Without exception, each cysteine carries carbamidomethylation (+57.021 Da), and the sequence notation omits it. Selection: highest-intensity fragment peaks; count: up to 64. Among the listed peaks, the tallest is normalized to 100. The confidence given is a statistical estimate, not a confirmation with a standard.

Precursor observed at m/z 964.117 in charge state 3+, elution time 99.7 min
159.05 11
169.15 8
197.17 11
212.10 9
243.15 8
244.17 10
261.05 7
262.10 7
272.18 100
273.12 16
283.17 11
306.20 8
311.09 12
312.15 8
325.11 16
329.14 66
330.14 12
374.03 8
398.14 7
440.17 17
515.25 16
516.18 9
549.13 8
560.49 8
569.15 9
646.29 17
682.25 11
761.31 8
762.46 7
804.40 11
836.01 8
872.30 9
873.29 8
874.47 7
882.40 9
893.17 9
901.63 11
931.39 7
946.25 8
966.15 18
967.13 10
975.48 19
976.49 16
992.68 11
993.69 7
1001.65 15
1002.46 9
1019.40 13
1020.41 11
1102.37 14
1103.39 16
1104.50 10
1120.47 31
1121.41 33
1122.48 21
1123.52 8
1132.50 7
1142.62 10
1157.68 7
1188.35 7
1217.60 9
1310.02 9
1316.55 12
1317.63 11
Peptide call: APHPDQPEFTPVQDELEAMELWGPGV picked at isotope +1
Assignment confidence: 80%
Next best: APHPDQPEFTPVQ(+0.98)DELEAMELWGPGV 5%
Deamidation and a 13C precursor both add about 1 Da.
Species: Homo sapiens
Ions assigned under the best match: W immonium (159.05), b2 (169.15), y3 (272.18), b3 (306.20), y4-H2O (311.09), y4 (329.14), y5 (515.25), b6 (646.29), b15-H2O^2 (836.01), b8 (872.30), b16^2 (901.63), b17^2 (966.15), b18^2 (1001.65), b9 (1019.40), b10-H2O (1102.37), b10-NH3 (1103.39), b10-NH3 13C (1104.50), b10 (1120.47), b21^2 (1188.35), b11 (1217.60), b23^2 (1310.02), b12 (1316.55), b12 13C (1317.63)

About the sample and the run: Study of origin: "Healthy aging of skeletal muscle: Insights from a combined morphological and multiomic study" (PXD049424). Sample organism: Homo sapiens. The sample: material: skeletal muscle biopsy; clinical group: healthy (no neuromuscular disorder); extract: whole tissue protein lysate, tryptic digest. The proteins were cleaved with trypsin. Acquisition: HCD on Orbitrap Fusion Lumos. Fragment m/z values are accurate only to about 0.5.